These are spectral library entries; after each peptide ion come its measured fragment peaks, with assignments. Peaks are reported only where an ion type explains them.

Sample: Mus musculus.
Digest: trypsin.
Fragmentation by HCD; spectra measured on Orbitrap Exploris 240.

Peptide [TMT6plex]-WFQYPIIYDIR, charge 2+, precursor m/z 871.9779
112.087 14 R-NH3 immonium
120.081 37 F immonium
136.075 108 Y immonium
157.108 13 y1-H2O+
158.092 41 y1-NH3+
159.091 12 W immonium
175.119 278 y1+
183.149 62 internal-PI-CO
211.144 59 internal-PI
230.170 449 cleaved tag
261.123 14 internal-YP
271.176 78 y2-NH3+
276.134 26 internal-FQ
279.097 15 internal-YD
288.202 999 y2+
324.228 33 internal-PII
374.207 22 internal-YPI
386.202 23 y3-NH3+
388.254 102 a1+
392.181 33 internal-IYD
403.230 20 y3+
416.249 218 b1+
439.195 12 internal-FQY
487.290 19 internal-YPII
535.322 47 a2+
549.266 21 y4-NH3+
563.317 157 b2+
566.292 14 y4+
602.317 54 internal-PIIYD
663.381 80 a3+
679.375 17 y5+
691.375 328 b3+
826.443 105 a4+
854.438 258 b4+
889.513 122 y7+
951.490 16 b5+
1036.580 32 a6+
1052.576 59 y8+
1064.575 74 b6+
1163.613 22 y9-NH3+
1177.658 22 b7+
1180.635 49 y9+
1327.702 93 y10+
1455.752 44 b9+
1456.754 45 b9+ isotope
Reliability: 99%

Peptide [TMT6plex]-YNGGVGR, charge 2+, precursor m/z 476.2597
112.087 370 R-NH3 immonium
136.076 135 Y immonium
157.108 56 y1-H2O+
158.092 474 y1-NH3+
175.119 999 y1+
215.114 395 y2-NH3+
229.093 88 internal-NGG
230.170 763 cleaved tag
232.140 105 y2+
314.182 52 y3-NH3+
328.161 35 internal-NGGV
365.238 142 a1+
388.230 57 y4+
393.233 156 b1+
445.251 168 y5+
467.257 84 prec-H2O++
467.750 161 prec-NH3++
507.275 131 b2+
542.268 119 y6-NH3+
559.294 331 y6+
564.297 165 b3+
593.323 117 a4+
604.293 41 b4-NH3+
621.319 970 b4+
692.392 373 a5+
720.387 384 b5+
749.411 44 a6+
760.380 40 b6-NH3+
777.407 196 b6+
Reliability: 90%

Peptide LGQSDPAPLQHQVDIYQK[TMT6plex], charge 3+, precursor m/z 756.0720
110.071 574 H immonium
136.075 107 Y immonium
171.112 157 b2+
230.169 526 cleaved tag
284.124 259 internal-DPA
299.171 133 b3+
313.114 77 internal-QSD-H2O
331.124 66 internal-QSD
339.202 206 internal-PLQ
371.155 999 internal-SDPA
376.275 619 y1+
379.233 55 internal-PAPL
388.146 61 internal-GQSD
476.261 74 internal-PLQH
487.307 90 y2-NH3+
501.229 60 b5+
504.335 425 y2+
507.291 69 internal-PAPLQ
604.319 125 internal-PLQHQ
630.350 136 y8++
644.349 91 internal-PAPLQH
667.396 525 y3+
685.870 70 y9-NH3++
780.481 293 y4+
790.938 111 y11-NH3++
834.966 57 y12++
835.467 73 y12++ isotope
883.492 186 y13++
895.507 453 y5+
994.576 414 y6+
1105.612 92 y7-NH3+
1122.634 333 y7+
1259.694 282 y8+
Reliability: 99%

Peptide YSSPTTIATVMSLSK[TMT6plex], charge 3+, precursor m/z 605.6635
136.075 380 Y immonium
223.108 69 a2+
230.170 354 cleaved tag
233.092 91 b2-H2O+
251.102 57 b2+
282.144 60 internal-PTT-H2O
300.155 26 internal-PTT
320.124 45 b3-H2O+
376.275 999 y1+
463.307 681 y2+
576.391 172 y3+
619.272 43 b6-H2O+
637.282 37 b6+
645.412 22 y4-H2O+
663.422 304 y4+
732.354 29 b7-H2O+
750.365 23 b7+
776.452 29 y5-H2O+
794.463 171 y5+
893.534 21 y6+
904.439 36 b9-H2O+
Reliability: 99%

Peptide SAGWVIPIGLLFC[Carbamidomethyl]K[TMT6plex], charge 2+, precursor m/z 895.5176
120.080 77 F immonium
159.076 41 b2+
159.091 440 W immonium
183.149 155 internal-IP-CO
185.164 18 internal-VI-CO
211.144 67 internal-IP
213.159 25 internal-VI
216.098 72 b3+
216.112 139 internal-GW-CO
230.168 127 cleaved tag
244.107 220 internal-GW
258.160 33 internal-WV-CO
268.165 111 internal-PIG
284.196 52 internal-IGL
286.154 31 internal-WV
315.144 72 internal-AGW
343.175 78 internal-GWV
374.181 329 a4+
376.276 128 y1+
381.249 120 internal-IPIG
384.166 100 b4-H2O+
402.176 372 b4+
414.212 25 internal-AGWV
473.249 139 a5+
483.234 76 b5-H2O+
494.332 74 internal-PIGLL
501.244 194 b5+
536.308 272 y2+
586.333 24 a6+
588.855 20 y8++
596.319 15 b6-H2O+
614.329 39 b6+
641.400 24 internal-PIGLLF
683.376 414 y3+
796.459 279 y4+
909.544 77 y5+
966.565 384 y6+
1079.648 86 y7+
1176.702 999 y8+
1289.786 147 y9+
1388.853 35 y10+
Reliability: 99%